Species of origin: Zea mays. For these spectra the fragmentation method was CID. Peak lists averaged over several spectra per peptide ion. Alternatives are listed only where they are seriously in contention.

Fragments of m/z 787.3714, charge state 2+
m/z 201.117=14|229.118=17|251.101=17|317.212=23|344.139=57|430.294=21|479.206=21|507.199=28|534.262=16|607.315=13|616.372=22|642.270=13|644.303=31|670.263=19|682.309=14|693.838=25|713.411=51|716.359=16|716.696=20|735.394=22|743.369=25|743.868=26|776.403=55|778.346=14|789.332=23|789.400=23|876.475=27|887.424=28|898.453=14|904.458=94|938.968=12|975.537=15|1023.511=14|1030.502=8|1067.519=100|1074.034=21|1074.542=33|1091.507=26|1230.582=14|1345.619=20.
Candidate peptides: {"DLDYYQC[Carbamidomethyl]WIGLK": "confident, 99%"}
Chemical formula: C73H104N16O21S
Matched intensity: 55%
Cleavages seen: 8 of 11
Peak identities: a2 at 201.12 | b2 at 229.12 | y3 at 317.21 | b3 at 344.14 | y4 at 430.29 | a4 at 479.21 | b4 at 507.20 | y8++ at 534.26 | y5 at 616.37 | a5 at 642.27 | b5 at 670.26 | y6 at 776.40 | prec-H2O++ at 778.35 | y7-NH3 at 887.42 | y7 at 904.46 | y8 at 1067.52 | y9 at 1230.58 | y10 at 1345.62